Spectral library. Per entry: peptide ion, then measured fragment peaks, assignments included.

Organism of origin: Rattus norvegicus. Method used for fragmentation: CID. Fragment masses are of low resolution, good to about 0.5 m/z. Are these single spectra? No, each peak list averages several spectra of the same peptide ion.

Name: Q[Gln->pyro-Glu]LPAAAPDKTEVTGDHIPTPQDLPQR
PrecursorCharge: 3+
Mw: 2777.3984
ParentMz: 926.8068
ms2:
  393.1: 5  # b4
  400.3: 2
  464.2: 8  # b5
  465.2: 2  # b5 13C
  513.3: 23  # y4
  514.4: 7  # y4 13C
  535.1: 6  # b6
  536.3: 2
  632.8: 2
  696.0: 3
  709.3: 2
  752.7: 3
  753.6: 2
  786.4: 2
  794.2: 22
  795.2: 6
  796.3: 2
  798.8: 2  # b16-H2O²⁺
  799.6: 3
  800.6: 2
  808.1: 65  # b16²⁺
  809.1: 26
  813.6: 2
  828.5: 2
  837.9: 3
  841.5: 2
  842.8: 2
  846.8: 2
  850.7: 15
  851.6: 8
  852.4: 12  # y24³⁺
  853.5: 7
  854.5: 3
  855.6: 6
  856.5: 3
  864.7: 58  # b17²⁺
  865.6: 21
  866.1: 6
  873.5: 3
  874.1: 2
  882.5: 2
  890.8: 3
  892.0: 2
  894.8: 2
  896.7: 3
  897.5: 2
  898.7: 2
  899.5: 2
  902.2: 2
  906.3: 2
  907.8: 4
  908.4: 6
  909.3: 8
  910.4: 2
  911.7: 2
  912.6: 3
  915.1: 2
  917.1: 2
  943.4: 2
  954.3: 2
  955.2: 2
  963.8: 2
  1008.3: 2
  1016.5: 3  # y18²⁺
  1017.3: 5
  1021.7: 2
  1033.5: 3  # y9-H2O
  1034.5: 2
  1051.5: 100  # y9
  1052.6: 60  # y9 13C
  1053.5: 17
  1054.5: 4
  1080.5: 4
  1081.6: 2
  1105.5: 2
  1113.8: 3
  1114.4: 3
  1122.9: 30  # y20²⁺
  1123.8: 11
  1125.1: 4
  1133.9: 32  # b22²⁺
  1134.7: 13
  1135.5: 3
  1152.6: 2
  1158.4: 6
  1159.3: 4
  1164.6: 5  # y10
  1165.7: 4  # y10 13C
  1190.5: 2
  1193.5: 8  # y22²⁺
  1194.5: 5
  1195.5: 2
  1301.5: 2
  1302.7: 2
  1477.6: 9  # b15
  1478.6: 6  # b15 13C
  1479.6: 3
  1727.8: 3  # b17
  1728.9: 2  # b17 13C
  1731.7: 2
Assignment confidence: 99%

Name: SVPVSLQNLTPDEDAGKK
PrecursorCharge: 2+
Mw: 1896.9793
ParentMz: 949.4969
ms2:
  403.3: 5  # y4
  434.2: 1
  518.4: 2  # y5
  525.4: 3
  547.3: 1
  565.3: 1
  622.4: 1
  629.3: 2  # y6-H2O
  639.4: 2
  640.3: 1
  647.3: 8  # y6
  648.5: 2
  693.4: 1
  713.4: 4
  714.3: 2
  715.3: 2
  724.4: 1
  735.4: 1
  749.9: 2
  752.4: 3
  753.5: 1
  758.7: 8
  762.2: 1
  792.4: 2
  793.2: 1
  807.4: 1
  808.4: 1
  814.4: 3
  818.4: 1
  825.4: 1
  826.6: 1
  834.7: 2
  836.4: 2
  838.9: 2
  839.7: 1
  841.5: 2
  842.4: 1
  847.8: 17  # y16-H2O²⁺ or y16-NH3²⁺
  848.6: 7
  853.1: 2
  854.6: 1
  856.7: 100  # y16²⁺
  858.1: 9
  859.4: 29  # y8
  860.4: 11  # y8 13C
  861.5: 2
  877.2: 1
  885.9: 2
  896.1: 6
  897.0: 4
  903.4: 1
  905.3: 1
  906.3: 1
  913.7: 2
  914.3: 14
  916.3: 1
  918.5: 1
  919.3: 1
  920.4: 7  # b9-H2O
  921.5: 4
  922.6: 2
  926.8: 2
  927.8: 3
  930.5: 2
  931.4: 5
  932.4: 8
  933.3: 2
  939.5: 1
  960.3: 3  # y9
  961.6: 2
  1003.6: 1
  1004.6: 2
  1021.5: 4  # b10-H2O
  1022.5: 3
  1039.4: 3  # b10
  1040.6: 1  # b10 13C
  1065.5: 1
  1073.5: 4  # y10
  1074.7: 2  # y10 13C
  1170.6: 2
  1187.5: 8  # y11
  1188.5: 4  # y11 13C
  1189.6: 1
  1251.5: 2
  1297.7: 2
  1298.6: 6  # y12-NH3
  1299.5: 3  # y12-NH3 13C
  1309.4: 2
  1310.4: 1
  1315.6: 2  # y12
  1316.5: 1  # y12 13C
  1428.7: 2
  1495.4: 1
  1515.7: 3  # y14
  1516.7: 2  # y14 13C
Assignment confidence: 99%

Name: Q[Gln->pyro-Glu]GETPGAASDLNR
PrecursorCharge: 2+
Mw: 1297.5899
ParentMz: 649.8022
ms2:
  289.1: 5  # y2
  381.1: 12  # b4-H2O
  399.2: 46  # b4
  400.2: 4  # b4 13C
  402.3: 6
  441.6: 9
  442.4: 5
  450.7: 100  # y9²⁺
  451.4: 28
  478.1: 4  # b5-H2O
  492.5: 4
  501.5: 25  # y10²⁺
  517.2: 10  # y4
  540.3: 7
  541.0: 6
  542.2: 4
  543.4: 6
  553.3: 6  # b6
  558.2: 4
  559.8: 6
  565.8: 4
  570.5: 4
  572.2: 8
  574.7: 6
  577.7: 16
  578.4: 7
  582.3: 6
  583.3: 4
  584.0: 4
  585.2: 4
  586.6: 4
  590.1: 5
  592.2: 9
  594.1: 4
  595.9: 5
  597.4: 6
  598.2: 5
  599.0: 5
  600.2: 7
  602.2: 4
  603.2: 5
  604.3: 44  # y5
  605.4: 17  # y5 13C
  606.3: 9
  607.3: 10  # b7-NH3
  608.4: 4  # b7-NH3 13C
  610.7: 8
  612.1: 6
  613.1: 7
  614.0: 9
  615.4: 8
  616.1: 5
  617.0: 5
  618.0: 12
  619.0: 16
  619.9: 7
  621.2: 4
  622.2: 11
  623.2: 6
  624.2: 44  # b7
  625.2: 12  # b7 13C
  626.6: 15
  627.5: 16
  628.1: 19
  628.9: 7
  630.8: 18
  631.5: 30
  632.3: 48
  633.1: 15
  634.1: 8
  635.0: 8
  636.4: 6
  637.2: 5
  638.5: 12
  640.1: 32
  640.9: 67  # precursor-H2O²⁺
  641.9: 7
  675.3: 53  # y6
  676.4: 14  # y6 13C
  677.2: 4
  693.3: 4
  695.3: 34  # b8
  696.3: 6  # b8 13C
  701.2: 5
  724.5: 5
  746.5: 6
  758.3: 26
  759.2: 4
  782.2: 7
  803.2: 7
  839.3: 5
  866.0: 6
  882.3: 6
  883.4: 6
  897.1: 4
  900.4: 99  # y9
  901.5: 29  # y9 13C
  958.2: 4
  1010.3: 7
  1125.2: 4
Assignment confidence: 99%

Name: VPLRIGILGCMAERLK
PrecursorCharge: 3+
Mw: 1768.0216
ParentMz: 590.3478
ms2:
  219.2: 3
  361.4: 3
  367.4: 3
  375.3: 4
  381.0: 3
  402.3: 2
  409.4: 7
  414.4: 3
  418.0: 6
  423.2: 16  # b8-NH3²⁺ or b8-H2O²⁺
  424.1: 3
  431.9: 28  # b8²⁺
  445.5: 4
  451.3: 4
  454.5: 3
  460.2: 4
  488.1: 3
  488.6: 3
  493.3: 3
  493.6: 2
  495.8: 3
  497.0: 3
  501.7: 9  # y9-H2O²⁺
  502.2: 12
  510.9: 15  # y9²⁺
  515.4: 3
  518.2: 2
  521.2: 14
  522.3: 4
  530.2: 3
  536.2: 2
  544.6: 3
  545.4: 3
  549.5: 3
  553.5: 4
  554.1: 3
  558.5: 21  # y10-H2O²⁺
  559.5: 3
  561.1: 3
  562.3: 2
  563.2: 6
  563.7: 8
  564.3: 4
  565.5: 4
  567.6: 19  # y10²⁺
  568.1: 10
  568.7: 27
  569.9: 9
  571.5: 5
  572.5: 14
  573.4: 9
  574.6: 3
  575.1: 3
  575.6: 4
  576.1: 3
  577.5: 9  # b11²⁺
  578.7: 100
  579.4: 19  # b5
  580.3: 3  # b5 13C
  580.6: 9
  582.5: 3
  599.4: 3
  616.4: 18  # y5
  617.2: 4
  624.9: 10
  625.5: 4
  628.3: 2
  636.3: 32  # b6
  637.3: 9  # b6 13C
  657.4: 3
  662.2: 3
  684.5: 3
  704.8: 3
  716.6: 3
  734.3: 5
  749.3: 16  # b7
  750.4: 5  # b7 13C
  785.9: 6
  792.6: 3
  794.8: 6
  795.6: 5
  797.7: 3
  803.3: 15
  804.0: 11
  804.5: 4
  812.1: 16  # b15²⁺
  813.0: 6
  819.6: 3
  820.8: 25
  821.5: 35
  850.5: 3  # y7
  862.4: 6  # b8
  863.4: 2  # b8 13C
  889.4: 5
  890.4: 2
  907.4: 36  # y8
  908.4: 16  # y8 13C
  909.3: 3
  1020.5: 3  # y9
  1171.5: 2
Assignment confidence: 99%

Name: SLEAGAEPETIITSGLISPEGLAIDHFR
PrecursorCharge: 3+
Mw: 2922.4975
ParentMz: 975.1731
ms2:
  401.4: 1
  440.1: 4  # b5-H2O
  442.4: 2
  458.2: 2
  511.2: 3  # b6-H2O
  512.2: 1  # b6-H2O 13C
  529.3: 3  # b6
  574.3: 1
  621.4: 4  # y11²⁺
  622.2: 3
  640.3: 6  # b7-H2O
  641.2: 2  # b7-H2O 13C
  658.3: 9  # b7
  659.3: 3  # b7 13C
  678.3: 1
  729.3: 6
  730.5: 2
  756.5: 3
  758.5: 1
  763.4: 1
  806.5: 1
  827.2: 1
  828.3: 2
  842.2: 1
  857.3: 3  # y16²⁺
  859.5: 1
  862.4: 1
  865.9: 4
  868.5: 2
  884.0: 1
  885.3: 1
  902.6: 2
  903.5: 1
  908.6: 12  # y26³⁺
  909.2: 3
  913.8: 4  # y17²⁺
  914.8: 2
  916.6: 2
  928.8: 3
  929.9: 2
  931.2: 1
  934.3: 1
  938.3: 2
  939.8: 6
  945.1: 1
  946.5: 2
  948.0: 1
  948.7: 3
  949.7: 2
  953.0: 2
  953.9: 2
  957.6: 4
  958.5: 2
  959.5: 1
  962.6: 1
  963.4: 1
  1021.2: 1
  1022.1: 2
  1038.1: 1
  1048.6: 2
  1085.0: 2
  1085.8: 1
  1093.0: 1
  1108.4: 2
  1125.3: 2
  1126.3: 2
  1133.8: 100  # y21²⁺
  1134.8: 43
  1135.8: 2
  1136.8: 2
  1137.7: 1
  1154.6: 3  # y10
  1163.4: 1
  1165.2: 3
  1189.1: 2  # y22-H2O²⁺
  1189.9: 4
  1194.5: 2
  1198.4: 41  # y22²⁺
  1199.3: 17
  1201.9: 1
  1221.4: 3
  1222.4: 1
  1233.9: 19  # y23²⁺
  1234.8: 9
  1241.5: 2  # y11
  1242.6: 2  # y11 13C
  1262.4: 46  # y24²⁺
  1263.3: 22
  1264.3: 1
  1275.4: 2
  1297.9: 25  # y25²⁺
  1298.6: 13
  1299.2: 4
  1353.5: 3
  1354.2: 2
  1362.5: 10  # y26²⁺
  1363.3: 6
  1423.7: 1
  1506.6: 1
  1682.9: 1
Assignment confidence: 99%